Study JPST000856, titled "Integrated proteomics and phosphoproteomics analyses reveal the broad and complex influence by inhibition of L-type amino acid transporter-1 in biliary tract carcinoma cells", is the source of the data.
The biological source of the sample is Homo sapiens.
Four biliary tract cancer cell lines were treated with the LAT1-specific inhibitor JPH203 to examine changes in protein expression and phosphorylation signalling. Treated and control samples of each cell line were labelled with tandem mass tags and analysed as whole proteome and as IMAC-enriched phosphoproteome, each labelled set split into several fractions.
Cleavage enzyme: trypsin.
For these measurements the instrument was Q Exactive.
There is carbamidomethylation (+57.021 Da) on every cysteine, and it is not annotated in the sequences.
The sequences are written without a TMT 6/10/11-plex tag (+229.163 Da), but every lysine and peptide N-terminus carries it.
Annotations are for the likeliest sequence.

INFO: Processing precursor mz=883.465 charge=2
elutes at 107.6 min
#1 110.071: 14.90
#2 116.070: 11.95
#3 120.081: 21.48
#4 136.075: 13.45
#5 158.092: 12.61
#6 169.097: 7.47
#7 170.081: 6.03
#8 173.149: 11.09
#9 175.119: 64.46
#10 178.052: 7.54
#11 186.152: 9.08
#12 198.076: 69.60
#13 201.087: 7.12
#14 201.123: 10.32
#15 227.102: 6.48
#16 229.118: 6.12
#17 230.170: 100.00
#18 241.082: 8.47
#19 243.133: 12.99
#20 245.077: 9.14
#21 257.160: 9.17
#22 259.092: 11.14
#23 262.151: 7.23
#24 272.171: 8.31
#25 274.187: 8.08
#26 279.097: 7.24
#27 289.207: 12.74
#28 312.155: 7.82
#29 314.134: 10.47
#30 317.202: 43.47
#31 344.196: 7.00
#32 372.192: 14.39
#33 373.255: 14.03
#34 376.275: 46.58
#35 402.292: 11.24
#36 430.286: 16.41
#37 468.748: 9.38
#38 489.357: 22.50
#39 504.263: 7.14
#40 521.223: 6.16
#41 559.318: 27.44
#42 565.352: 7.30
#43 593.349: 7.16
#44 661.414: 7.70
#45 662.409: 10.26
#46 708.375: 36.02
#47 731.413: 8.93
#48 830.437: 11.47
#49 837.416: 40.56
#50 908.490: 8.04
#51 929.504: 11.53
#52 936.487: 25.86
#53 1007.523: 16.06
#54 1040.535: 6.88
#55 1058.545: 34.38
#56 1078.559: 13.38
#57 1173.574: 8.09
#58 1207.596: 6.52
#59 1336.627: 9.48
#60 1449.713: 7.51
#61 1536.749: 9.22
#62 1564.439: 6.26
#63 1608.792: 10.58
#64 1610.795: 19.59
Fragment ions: y1+ at 175.119 | y2+ at 274.187 | y3+ at 373.255 | y5+ at 559.318 | y8+ at 830.437 | y9+ at 929.504 | y10+ at 1058.545 | y11+ at 1173.574 | y12+ at 1336.627 | y13+ at 1449.713 | b1+ at 317.202 | b2+ at 430.286 | b3+ at 593.349 | b4+ at 708.375 | b5+ at 837.416 | b6+ at 936.487 | b7+ at 1007.523 | b8+ at 1078.559 | b9+ at 1207.596 | y1-NH3+ at 158.092 | y2-NH3+ at 257.160 | y10-H2O+ at 1040.535 | a1+ at 289.207 | a2+ at 402.292 | a3+ at 565.352 | a6+ at 908.490 | int. AQ[Deamidated] at 201.087 | int. EV-CO at 201.123 | int. EV at 229.118 | int. DE at 245.077 | int. YD at 279.097 | int. LYDE at 521.223 | imm(Y) at 136.075 | whole tag at 230.170
Call: SLYDEVAAQ[Deamidated]GEVVR 99%
Chemical formula: C74[13C]4H125N18[15N]O27
Calculated mass: 1764.9097 Da
Matched intensity: 60%
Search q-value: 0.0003
Protein: Bifunctional glutamate/proline--tRNA ligase (EPRS1, P07814)
Residues: 825-838
Measured neutral mass: 1764.915 Da